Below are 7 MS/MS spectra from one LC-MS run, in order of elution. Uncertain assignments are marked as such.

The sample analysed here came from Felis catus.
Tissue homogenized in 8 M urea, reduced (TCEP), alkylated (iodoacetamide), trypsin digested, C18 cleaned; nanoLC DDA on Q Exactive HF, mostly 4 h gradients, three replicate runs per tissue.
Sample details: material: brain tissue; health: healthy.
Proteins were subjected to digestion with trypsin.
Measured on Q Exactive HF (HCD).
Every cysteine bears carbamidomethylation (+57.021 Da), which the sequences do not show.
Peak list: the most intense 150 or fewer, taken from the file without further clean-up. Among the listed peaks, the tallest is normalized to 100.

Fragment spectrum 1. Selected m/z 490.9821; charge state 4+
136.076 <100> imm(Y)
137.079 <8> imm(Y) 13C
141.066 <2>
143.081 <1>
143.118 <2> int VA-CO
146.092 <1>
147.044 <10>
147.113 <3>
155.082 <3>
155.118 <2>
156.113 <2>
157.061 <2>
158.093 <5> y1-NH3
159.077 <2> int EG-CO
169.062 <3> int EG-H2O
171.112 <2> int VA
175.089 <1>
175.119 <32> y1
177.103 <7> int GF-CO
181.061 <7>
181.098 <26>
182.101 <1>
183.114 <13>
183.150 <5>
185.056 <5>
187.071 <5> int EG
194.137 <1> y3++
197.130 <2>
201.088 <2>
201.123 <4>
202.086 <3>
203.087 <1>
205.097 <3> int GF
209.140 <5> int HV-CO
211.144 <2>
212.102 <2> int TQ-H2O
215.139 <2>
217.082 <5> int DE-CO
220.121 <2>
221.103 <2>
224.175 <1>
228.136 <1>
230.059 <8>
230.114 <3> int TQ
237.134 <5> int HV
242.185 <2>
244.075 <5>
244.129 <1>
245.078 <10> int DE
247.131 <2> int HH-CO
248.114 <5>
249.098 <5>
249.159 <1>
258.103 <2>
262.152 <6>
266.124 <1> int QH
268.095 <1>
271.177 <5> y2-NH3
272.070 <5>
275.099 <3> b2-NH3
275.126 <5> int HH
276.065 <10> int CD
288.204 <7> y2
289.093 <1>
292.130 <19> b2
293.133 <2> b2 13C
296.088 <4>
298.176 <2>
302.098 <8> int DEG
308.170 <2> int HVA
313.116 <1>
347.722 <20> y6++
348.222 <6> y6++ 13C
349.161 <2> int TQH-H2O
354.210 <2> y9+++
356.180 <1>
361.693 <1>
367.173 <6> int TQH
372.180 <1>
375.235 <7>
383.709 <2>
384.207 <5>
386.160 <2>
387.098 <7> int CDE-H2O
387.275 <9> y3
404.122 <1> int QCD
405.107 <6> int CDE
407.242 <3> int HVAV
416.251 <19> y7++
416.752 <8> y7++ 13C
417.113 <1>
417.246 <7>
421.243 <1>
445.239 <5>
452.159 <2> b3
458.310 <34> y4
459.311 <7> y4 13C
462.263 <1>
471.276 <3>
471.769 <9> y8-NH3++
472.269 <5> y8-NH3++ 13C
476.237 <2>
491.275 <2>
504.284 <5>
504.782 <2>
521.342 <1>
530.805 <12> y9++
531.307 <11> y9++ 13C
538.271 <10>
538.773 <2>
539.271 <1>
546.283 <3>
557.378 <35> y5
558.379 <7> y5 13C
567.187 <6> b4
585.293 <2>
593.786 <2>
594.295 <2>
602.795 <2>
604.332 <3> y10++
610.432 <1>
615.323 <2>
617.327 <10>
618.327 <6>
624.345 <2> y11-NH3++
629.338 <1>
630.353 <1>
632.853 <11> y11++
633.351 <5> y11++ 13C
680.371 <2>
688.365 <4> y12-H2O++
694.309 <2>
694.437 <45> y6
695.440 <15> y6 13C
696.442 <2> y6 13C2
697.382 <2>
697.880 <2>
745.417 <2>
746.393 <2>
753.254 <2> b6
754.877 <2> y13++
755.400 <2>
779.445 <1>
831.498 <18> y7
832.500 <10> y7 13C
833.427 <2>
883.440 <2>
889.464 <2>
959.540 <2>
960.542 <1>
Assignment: YQCDEGFTQHHVAVIR selected as M+1
P(correct): 99%
Also possible: none
Bond coverage: 13 of 15

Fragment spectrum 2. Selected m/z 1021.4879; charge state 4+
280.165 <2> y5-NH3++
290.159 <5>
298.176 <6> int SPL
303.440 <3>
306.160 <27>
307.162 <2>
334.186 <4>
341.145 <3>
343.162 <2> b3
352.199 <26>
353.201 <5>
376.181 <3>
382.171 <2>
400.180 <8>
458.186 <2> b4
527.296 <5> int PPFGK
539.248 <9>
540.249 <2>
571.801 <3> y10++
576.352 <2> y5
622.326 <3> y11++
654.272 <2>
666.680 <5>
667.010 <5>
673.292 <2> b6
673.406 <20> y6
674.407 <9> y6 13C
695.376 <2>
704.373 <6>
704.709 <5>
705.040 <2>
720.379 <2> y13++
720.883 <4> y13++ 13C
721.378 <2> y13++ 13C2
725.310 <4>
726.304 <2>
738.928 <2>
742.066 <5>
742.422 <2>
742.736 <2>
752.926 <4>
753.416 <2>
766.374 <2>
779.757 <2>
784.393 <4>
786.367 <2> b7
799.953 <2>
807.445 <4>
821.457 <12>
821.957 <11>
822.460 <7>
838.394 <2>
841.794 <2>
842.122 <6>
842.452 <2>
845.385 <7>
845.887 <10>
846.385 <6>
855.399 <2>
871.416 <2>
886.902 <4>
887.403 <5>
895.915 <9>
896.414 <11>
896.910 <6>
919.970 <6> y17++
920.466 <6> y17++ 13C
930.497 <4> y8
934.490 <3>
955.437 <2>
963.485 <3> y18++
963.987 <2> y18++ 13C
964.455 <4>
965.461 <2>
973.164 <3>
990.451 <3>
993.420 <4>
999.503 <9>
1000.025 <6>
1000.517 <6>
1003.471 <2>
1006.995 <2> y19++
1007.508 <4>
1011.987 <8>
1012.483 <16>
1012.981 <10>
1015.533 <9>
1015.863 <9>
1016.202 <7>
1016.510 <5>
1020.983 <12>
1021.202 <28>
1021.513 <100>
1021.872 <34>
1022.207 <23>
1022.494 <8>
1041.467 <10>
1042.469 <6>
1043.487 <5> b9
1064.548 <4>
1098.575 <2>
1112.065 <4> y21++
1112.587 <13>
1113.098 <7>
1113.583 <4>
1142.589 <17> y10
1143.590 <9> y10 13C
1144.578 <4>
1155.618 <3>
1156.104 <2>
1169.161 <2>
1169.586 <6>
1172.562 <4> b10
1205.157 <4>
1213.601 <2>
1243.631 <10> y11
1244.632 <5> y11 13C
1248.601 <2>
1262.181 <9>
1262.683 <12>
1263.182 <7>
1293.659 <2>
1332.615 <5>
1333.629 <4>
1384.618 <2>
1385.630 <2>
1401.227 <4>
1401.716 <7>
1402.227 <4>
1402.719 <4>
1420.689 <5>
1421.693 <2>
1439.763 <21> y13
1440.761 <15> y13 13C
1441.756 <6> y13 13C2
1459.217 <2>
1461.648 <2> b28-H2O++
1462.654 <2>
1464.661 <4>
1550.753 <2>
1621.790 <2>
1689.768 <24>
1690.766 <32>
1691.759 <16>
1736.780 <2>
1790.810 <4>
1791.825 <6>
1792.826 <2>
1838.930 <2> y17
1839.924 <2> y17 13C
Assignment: NVEDSQLKEEGNANEDSPLSSPSSQPVTPDEQPPFGKK selected as M+1
P(correct): 60%
Also possible: NVEDSQLKEEGNAN[+0.9840]EDSPLSSPSSQPVTPDEQPPFGKK (confidence 15%); NVEDSQLKEEGN[+0.9840]ANEDSPLSSPSSQPVTPDEQPPFGKK (confidence 15%)

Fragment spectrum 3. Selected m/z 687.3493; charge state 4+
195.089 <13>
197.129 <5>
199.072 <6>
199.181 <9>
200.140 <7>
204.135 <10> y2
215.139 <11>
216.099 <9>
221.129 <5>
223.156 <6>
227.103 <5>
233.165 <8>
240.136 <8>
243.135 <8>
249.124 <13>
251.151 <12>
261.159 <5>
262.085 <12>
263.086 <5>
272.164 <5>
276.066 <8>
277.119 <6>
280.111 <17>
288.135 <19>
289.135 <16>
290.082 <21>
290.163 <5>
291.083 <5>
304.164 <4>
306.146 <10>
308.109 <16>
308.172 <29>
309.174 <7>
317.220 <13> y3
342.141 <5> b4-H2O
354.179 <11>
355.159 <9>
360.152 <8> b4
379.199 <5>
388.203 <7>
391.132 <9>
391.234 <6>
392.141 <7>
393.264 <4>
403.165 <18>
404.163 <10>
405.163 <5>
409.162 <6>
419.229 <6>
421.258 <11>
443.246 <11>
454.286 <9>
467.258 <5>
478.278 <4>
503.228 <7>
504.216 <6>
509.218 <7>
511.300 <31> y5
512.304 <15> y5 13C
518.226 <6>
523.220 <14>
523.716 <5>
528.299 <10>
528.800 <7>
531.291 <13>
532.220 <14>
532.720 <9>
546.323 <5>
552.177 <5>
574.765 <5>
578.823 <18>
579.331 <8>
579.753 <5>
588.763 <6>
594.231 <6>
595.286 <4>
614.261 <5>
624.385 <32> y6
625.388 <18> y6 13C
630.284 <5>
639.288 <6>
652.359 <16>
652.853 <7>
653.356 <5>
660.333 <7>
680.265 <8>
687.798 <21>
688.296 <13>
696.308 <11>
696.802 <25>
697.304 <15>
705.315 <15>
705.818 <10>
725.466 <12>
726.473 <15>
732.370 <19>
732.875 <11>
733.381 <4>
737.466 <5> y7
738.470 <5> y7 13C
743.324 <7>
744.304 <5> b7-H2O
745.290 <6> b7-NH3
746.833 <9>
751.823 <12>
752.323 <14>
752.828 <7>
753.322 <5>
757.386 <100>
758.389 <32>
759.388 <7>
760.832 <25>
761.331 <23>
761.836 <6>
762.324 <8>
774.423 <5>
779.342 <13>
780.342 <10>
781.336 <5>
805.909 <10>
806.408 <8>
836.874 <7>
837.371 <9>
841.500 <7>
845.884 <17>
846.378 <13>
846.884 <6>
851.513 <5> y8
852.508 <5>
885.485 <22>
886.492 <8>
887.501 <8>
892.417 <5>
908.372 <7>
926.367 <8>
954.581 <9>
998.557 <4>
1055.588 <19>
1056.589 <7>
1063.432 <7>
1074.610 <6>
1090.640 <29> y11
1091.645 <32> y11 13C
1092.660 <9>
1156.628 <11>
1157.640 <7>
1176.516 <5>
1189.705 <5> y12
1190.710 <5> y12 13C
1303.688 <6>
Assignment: GSNTCELIFEDCKVPAANILGHLGK selected as M+3
P(correct): 90%
Also possible: none
Bond coverage: 9 of 24

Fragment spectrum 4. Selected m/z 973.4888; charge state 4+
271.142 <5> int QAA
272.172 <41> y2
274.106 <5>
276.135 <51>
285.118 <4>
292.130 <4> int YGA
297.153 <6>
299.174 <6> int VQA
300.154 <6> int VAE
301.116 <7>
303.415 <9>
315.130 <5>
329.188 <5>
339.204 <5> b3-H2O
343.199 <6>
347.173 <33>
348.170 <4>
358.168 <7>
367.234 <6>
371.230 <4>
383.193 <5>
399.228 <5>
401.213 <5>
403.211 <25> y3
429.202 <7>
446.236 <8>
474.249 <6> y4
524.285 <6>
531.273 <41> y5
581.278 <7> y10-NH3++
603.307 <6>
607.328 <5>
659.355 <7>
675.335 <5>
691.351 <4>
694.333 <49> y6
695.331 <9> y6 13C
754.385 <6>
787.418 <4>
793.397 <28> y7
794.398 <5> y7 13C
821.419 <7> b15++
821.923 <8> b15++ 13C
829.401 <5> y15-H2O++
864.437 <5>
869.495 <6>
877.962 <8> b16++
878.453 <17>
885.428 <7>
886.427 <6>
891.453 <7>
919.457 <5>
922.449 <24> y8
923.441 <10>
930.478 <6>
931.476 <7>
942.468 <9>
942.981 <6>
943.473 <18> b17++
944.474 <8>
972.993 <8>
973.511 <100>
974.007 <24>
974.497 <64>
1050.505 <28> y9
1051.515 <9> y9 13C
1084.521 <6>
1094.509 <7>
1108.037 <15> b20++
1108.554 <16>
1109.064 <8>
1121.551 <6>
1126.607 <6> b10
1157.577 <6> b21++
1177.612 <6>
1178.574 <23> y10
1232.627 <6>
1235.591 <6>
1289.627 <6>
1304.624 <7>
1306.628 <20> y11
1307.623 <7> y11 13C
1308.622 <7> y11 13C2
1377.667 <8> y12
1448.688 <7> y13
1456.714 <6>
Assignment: LKDINKVAEDLESEGLMAEEVQAAQQQEVYGAMPR selected as M+1
P(correct): 95%
Also possible: none
Bond coverage: 18 of 34

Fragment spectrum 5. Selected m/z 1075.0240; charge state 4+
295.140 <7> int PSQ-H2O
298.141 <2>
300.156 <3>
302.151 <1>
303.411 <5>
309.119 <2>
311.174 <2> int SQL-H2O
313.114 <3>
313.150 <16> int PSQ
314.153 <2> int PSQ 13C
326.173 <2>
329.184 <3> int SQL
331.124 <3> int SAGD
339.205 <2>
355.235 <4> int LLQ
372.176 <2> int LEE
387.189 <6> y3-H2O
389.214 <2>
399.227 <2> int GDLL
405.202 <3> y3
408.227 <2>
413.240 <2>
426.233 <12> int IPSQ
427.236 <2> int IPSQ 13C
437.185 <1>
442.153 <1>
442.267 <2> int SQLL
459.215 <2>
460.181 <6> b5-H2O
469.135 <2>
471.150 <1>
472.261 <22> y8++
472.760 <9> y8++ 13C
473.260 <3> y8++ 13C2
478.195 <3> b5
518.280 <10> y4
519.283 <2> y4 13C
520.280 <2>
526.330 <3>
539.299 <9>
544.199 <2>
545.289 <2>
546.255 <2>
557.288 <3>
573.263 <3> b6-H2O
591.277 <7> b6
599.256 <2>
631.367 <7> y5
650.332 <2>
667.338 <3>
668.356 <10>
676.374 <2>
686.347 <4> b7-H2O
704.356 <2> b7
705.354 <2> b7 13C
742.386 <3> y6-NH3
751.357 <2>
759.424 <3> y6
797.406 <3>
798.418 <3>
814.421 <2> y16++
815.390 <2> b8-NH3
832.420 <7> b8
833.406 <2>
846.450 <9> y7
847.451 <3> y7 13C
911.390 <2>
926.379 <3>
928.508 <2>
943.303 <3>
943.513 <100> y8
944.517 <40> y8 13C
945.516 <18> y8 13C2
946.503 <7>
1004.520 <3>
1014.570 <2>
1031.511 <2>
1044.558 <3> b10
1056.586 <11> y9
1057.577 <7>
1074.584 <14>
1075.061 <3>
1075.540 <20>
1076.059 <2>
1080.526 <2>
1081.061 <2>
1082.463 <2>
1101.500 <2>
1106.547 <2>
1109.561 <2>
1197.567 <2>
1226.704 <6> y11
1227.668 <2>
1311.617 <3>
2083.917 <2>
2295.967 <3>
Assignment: FSAGDLLQIVNQDDANWWQACHVEGGSAGLIPSQLLEEK selected as M+1
P(correct): 50%
Also possible: FSAGDLLQIVNQDDAN[+0.9840]WWQACHVEGGSAGLIPSQLLEEK (confidence 15%); FSAGDLLQIVN[+0.9840]QDDANWWQACHVEGGSAGLIPSQLLEEK (confidence 15%)

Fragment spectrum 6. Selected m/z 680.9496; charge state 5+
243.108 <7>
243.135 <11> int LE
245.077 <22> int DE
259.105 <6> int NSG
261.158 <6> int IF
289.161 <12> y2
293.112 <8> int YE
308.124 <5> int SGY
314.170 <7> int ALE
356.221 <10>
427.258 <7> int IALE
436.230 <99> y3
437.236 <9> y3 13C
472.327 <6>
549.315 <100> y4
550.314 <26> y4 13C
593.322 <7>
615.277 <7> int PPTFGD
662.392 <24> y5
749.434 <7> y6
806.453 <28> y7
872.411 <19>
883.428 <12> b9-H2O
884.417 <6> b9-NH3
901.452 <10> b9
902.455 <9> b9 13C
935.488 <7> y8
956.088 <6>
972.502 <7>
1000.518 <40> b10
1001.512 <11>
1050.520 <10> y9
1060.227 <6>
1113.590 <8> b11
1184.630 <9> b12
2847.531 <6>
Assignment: KPPTFGDASVIALELLNSGYEFDEGSIIFNR selected as M+1
P(correct): 70%
Also possible: KPPTFGDASVIALELLN[+0.9840]SGYEFDEGSIIFNR (confidence 20%)

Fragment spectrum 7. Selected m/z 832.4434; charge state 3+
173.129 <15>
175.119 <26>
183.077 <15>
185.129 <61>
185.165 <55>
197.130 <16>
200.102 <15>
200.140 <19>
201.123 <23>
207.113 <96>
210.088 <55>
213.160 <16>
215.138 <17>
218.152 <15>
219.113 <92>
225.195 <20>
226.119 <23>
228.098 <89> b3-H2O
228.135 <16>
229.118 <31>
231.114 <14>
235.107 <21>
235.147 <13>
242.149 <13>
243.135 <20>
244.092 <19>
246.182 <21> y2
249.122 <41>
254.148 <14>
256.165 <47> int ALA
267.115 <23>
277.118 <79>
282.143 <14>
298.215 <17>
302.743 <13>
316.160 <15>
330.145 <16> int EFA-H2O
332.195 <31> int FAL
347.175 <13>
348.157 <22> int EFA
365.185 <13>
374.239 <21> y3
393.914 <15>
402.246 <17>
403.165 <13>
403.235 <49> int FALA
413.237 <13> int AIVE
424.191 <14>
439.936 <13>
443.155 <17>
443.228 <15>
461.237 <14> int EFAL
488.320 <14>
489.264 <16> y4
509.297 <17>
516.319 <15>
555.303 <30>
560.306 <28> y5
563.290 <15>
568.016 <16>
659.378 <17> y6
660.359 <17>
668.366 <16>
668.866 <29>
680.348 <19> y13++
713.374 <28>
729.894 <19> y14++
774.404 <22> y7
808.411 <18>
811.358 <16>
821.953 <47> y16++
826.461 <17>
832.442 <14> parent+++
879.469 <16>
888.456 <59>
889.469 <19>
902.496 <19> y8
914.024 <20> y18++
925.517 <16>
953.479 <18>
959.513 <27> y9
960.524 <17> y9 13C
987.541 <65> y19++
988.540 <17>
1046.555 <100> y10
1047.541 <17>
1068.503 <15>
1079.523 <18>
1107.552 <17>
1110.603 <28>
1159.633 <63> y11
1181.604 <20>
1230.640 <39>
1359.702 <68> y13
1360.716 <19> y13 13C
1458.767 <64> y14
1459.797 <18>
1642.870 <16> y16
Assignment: GTSFEFALAIVEALSGKDVADQVK
P(correct): 99%
Also possible: none
Bond coverage: 15 of 23